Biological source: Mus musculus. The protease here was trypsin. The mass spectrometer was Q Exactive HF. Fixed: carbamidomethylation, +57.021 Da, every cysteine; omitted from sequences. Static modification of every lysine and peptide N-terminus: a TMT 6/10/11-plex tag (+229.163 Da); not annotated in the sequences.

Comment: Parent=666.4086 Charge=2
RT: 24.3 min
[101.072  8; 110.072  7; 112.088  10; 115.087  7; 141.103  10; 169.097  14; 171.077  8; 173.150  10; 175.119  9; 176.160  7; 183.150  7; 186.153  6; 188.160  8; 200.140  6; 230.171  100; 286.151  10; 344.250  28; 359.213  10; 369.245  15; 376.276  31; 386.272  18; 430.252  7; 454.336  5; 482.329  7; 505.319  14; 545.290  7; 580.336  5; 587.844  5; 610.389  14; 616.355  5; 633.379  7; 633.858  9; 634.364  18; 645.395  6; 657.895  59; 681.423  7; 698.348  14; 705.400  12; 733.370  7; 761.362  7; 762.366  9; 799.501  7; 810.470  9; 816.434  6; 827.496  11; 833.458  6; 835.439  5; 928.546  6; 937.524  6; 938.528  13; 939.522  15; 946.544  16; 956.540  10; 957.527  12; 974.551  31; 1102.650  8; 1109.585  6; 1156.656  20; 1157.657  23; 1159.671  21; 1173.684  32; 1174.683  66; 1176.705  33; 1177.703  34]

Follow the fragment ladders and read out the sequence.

Since the precursor at m/z 666.4086 has charge 2+, its neutral mass is 1330.803 Da.

We read the y series from the C-terminus, starting from water plus a proton (19.018):
y1 376.276: +357.258 = K(+229.16)
y2 505.319: +129.043 = E
y3 634.364: +129.045 = E
y4 705.400: +71.036 = A
y5 833.458: +128.058 = Q
y6 946.544: +113.086 = L/I
Remaining mass between the last y ion and MH+: 385.27 = R with the terminal +229.16

The b-ion series, read from the N-terminus, with a start of 1.007 (one proton):
b1 386.272: +385.265 = R with the terminal +229.16
b ion 827.496: +441.224 = residues not identified by this step
b ion 956.540: +129.044 = E
Gap between the last b ion and the whole peptide (MH+, less water): 357.26 = K(+229.16)

For the matched peptide, RLQAEEK, the calculated mass is 1330.797 Da. The steps do not tell L from I, so the letters chosen there are not shown by the ladders.

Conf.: confident
Fragment assignments: 230.171 -> whole tag | 657.895 -> parent-NH3²⁺ | 376.276 -> y1 | 634.364 -> y3 | 386.272 -> b1 | 946.544 -> y6 | 505.319 -> y2 | 610.389 -> b3-NH3 | 938.528 -> b6-H2O | 705.400 -> y4 | 827.496 -> b5 | 956.540 -> b6 | 112.088 -> imm. R-NH3 | 810.470 -> b5-NH3 | 101.072 -> imm. Q | 799.501 -> a5 | 681.423 -> b4-NH3 | 482.329 -> b2-NH3 | 833.458 -> y5 | 816.434 -> y5-NH3 | 928.546 -> a6 | 616.355 -> y3-H2O